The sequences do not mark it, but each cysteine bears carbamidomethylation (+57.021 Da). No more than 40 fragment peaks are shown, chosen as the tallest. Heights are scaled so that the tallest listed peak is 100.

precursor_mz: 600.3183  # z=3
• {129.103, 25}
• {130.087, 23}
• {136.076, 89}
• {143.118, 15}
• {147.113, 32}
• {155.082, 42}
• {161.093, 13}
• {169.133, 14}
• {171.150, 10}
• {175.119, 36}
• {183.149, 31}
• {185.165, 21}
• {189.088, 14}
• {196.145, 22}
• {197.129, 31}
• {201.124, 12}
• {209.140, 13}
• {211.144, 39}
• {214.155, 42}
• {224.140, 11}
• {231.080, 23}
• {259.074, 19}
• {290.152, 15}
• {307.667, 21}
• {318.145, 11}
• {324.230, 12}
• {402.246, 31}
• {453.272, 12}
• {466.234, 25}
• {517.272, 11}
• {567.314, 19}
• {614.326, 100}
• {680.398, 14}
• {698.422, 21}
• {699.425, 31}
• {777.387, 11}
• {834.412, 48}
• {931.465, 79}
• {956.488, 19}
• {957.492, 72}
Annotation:
136.076 immonium Y
155.082 internal PG
161.093 a2
175.119 y1
183.149 internal PL-CO
189.088 b2
211.144 internal PL
307.667 y5++
318.145 internal PGY
324.230 internal PLI
402.246 y3
453.272 internal PLIE
466.234 y8++
517.272 y4
567.314 internal PLIEN
614.326 y5
680.398 internal PLIENL
777.387 y6
834.412 y7
931.465 y8
Plausible peptides:
#1 TSPLIENLPGYPDNIR (99%)
Mods: none
Molecular formula: C80H127N21O26
Monoisotopic mass: 1797.9261 Da
Precursor mass error: +3.9 ppm
Intensity explained: 58%
Bonds covered: 8 of 15
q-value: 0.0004
From protein: Strictosidine synthase conserved region domain-containing protein (CELE_T12G3.4, Q22437)
Location: 327-342
Precursor neutral mass: 1797.933 Da
Order not fixed by the main ion series: T1-S2, P3-L8, N14-I15

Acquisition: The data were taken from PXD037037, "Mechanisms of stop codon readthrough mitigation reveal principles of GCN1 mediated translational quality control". Organisms in this study: Caenorhabditis elegans and Homo sapiens. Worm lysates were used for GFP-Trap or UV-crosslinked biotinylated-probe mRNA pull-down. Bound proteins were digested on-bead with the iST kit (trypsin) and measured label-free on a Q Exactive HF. Enzyme: trypsin. Acquired on Q Exactive HF with HCD.